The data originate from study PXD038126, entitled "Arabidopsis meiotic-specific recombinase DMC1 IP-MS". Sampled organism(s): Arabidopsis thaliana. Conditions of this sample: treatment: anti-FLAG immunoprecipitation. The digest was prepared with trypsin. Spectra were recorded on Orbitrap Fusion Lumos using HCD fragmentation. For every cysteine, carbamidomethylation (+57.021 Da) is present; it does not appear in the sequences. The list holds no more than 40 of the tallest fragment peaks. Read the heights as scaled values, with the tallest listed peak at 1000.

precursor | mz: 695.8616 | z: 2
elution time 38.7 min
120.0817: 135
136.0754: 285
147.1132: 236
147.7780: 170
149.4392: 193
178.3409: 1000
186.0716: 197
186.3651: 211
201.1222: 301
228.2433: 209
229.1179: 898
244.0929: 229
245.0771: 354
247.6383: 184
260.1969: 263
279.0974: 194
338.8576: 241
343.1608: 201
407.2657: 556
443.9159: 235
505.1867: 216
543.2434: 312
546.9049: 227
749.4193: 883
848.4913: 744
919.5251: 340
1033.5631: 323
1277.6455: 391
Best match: IDENAVNEVFLK
Est. probability: 99%
Other contenders: -
Calculated mass: 1389.7140 Da
Explained intensity: 63%
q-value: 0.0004
Order not fixed by the main ion series: N7-V9
Assigned peaks:
120.0817: 135 = imm. F
136.0754: 285 = unknown
147.1132: 236 = y1
147.7780: 170 = unknown
149.4392: 193 = unknown
178.3409: 1000 = unknown
186.0716: 197 = unknown
186.3651: 211 = unknown
201.1222: 301 = a2
228.2433: 209 = unknown
229.1179: 898 = b2
244.0929: 229 = EN internal
245.0771: 354 = DE internal
247.6383: 184 = unknown
260.1969: 263 = y2
279.0974: 194 = unknown
338.8576: 241 = unknown
343.1608: 201 = VNE internal
407.2657: 556 = y3
443.9159: 235 = unknown
505.1867: 216 = unknown
543.2434: 312 = b5
546.9049: 227 = unknown
749.4193: 883 = y6
848.4913: 744 = y7
919.5251: 340 = y8
1033.5631: 323 = y9
1277.6455: 391 = y11